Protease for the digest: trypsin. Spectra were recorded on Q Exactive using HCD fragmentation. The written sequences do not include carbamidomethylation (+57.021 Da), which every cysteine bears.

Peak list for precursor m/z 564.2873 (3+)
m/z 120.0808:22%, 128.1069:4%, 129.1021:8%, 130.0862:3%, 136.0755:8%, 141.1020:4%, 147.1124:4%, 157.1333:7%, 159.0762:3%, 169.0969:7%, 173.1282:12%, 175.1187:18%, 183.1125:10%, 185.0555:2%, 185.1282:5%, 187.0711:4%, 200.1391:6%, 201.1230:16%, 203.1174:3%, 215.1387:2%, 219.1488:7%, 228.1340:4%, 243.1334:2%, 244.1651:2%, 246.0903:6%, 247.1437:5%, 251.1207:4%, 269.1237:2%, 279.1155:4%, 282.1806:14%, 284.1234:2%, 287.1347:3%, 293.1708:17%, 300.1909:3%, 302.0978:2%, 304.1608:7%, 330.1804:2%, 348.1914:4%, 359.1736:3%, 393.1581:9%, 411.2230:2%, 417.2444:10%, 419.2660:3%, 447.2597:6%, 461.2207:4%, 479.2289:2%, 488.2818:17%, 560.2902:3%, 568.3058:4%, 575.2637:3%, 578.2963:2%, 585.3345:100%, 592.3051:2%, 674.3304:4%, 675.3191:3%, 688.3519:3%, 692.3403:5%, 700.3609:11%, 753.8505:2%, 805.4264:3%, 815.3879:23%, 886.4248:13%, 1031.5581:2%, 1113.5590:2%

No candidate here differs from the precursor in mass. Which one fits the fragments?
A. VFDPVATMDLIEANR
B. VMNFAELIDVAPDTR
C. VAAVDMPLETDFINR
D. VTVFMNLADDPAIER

Answer: D
b and y ion matches: 2 for A, 1 for B, 1 for C and 16 for D.

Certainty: 99%
Fragment ions: imm. F (120.0808), int PA-CO (141.1020), int LA-CO (157.1333), int AD-CO (159.0762), int PA (169.0969), a2 (173.1282), y1 (175.1187), b2-H2O (183.1125), int LA (185.1282), int AD (187.0711), int NL-CO (200.1391), b2 (201.1230), int IE-CO (215.1387), int VF-CO (219.1488), int NL (228.1340), int IE (243.1334), int MN (246.0903), int VF (247.1437), int FM-CO (251.1207), int FM (279.1155), b3-H2O (282.1806), int DPA (284.1234), y2-NH3 (287.1347), y5++ (293.1708), b3 (300.1909), int ADD (302.0978), y2 (304.1608), int TVF-H2O (330.1804), int TVF (348.1914), int MNL (359.1736), int FMN (393.1581), int PAIE (411.2230), y3 (417.2444), a4 (419.2660), b4 (447.2597), int TVFM (479.2289), y4 (488.2818), b5-H2O (560.2902), y5-NH3 (568.3058), b5 (578.2963), y5 (585.3345), b6-H2O (674.3304), b6-NH3 (675.3191), b6 (692.3403), y6 (700.3609), b7 (805.4264), y7 (815.3879), y8 (886.4248), y10 (1113.5590)